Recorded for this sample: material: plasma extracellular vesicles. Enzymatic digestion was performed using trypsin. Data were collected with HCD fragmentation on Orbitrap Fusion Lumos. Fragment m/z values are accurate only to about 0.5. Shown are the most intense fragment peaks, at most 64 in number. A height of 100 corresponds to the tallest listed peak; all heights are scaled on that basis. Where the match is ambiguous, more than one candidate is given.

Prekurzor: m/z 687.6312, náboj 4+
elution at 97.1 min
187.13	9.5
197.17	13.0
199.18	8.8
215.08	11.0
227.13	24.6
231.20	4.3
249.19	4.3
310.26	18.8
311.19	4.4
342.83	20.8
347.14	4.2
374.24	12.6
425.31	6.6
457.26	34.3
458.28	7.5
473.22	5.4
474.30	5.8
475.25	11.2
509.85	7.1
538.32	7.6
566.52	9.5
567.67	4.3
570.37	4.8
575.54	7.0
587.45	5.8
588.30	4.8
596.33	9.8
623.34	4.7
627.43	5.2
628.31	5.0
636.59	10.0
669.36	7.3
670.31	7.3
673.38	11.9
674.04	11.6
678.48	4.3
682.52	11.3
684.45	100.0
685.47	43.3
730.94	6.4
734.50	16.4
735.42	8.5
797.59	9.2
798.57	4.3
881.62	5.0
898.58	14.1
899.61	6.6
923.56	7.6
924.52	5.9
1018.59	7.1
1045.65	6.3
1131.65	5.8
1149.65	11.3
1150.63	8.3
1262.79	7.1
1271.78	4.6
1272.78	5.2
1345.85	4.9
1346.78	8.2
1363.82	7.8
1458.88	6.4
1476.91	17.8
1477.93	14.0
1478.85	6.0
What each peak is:
| m/z | ion |
|---|---|
| 374.24 | y3 +NLK |
| 473.22 | y4 +V |
| 587.45 | y5 +N |
| 684.45 | y6 +P |
| 342.83 | y6^2 |
| 797.59 | y7 +I |
| 898.58 | y8 +T |
| 1045.65 | y9 +F |
| 1271.78 | y11 +PE |
| 636.59 | y11^2 |
| 215.08 | b2 +LT |
| 425.31 | b4 +LP |
| 923.56 | b8 |
| 1149.65 | b10 +PE |
| 575.54 | b10^2 |
| 1262.79 | b11 +I |
| 1363.82 | b12 +T |
| 682.52 | b12^2 |
| 1476.91 | b13 +I |
| 570.37 | y5-NH3 |
| 881.62 | y8-NH3 |
| 734.50 | y13-H2O^2 |
| 197.17 | b2-H2O |
| 310.26 | b3-H2O |
| 669.36 | b6-H2O |
| 1131.65 | b10-H2O |
| 566.52 | b10-H2O^2 |
| 1345.85 | b12-H2O |
| 673.38 | b12-H2O^2 |
| 1458.88 | b13-H2O |
| 187.13 | a2 |
| 685.47 | y6 iso1 |
| 798.57 | y7 iso1 |
| 899.61 | y8 iso1 |
| 1150.63 | b10 iso1 |
| 1477.93 | b13 iso1 |
Call: LTLPDFHVPEITIPEFTIPNVNLK (0.99)
Theoretical neutral mass: 2746.4946 Da | Error: +0.4 ppm | Share of listed intensity explained: 67% | Cleavages seen: 14 of 23 | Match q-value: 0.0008 | Observed mass: 2746.496 Da | Order taken from the database: L1-T2, L3-P4, D5-V8, P9-E10, P14-E15, N22-K24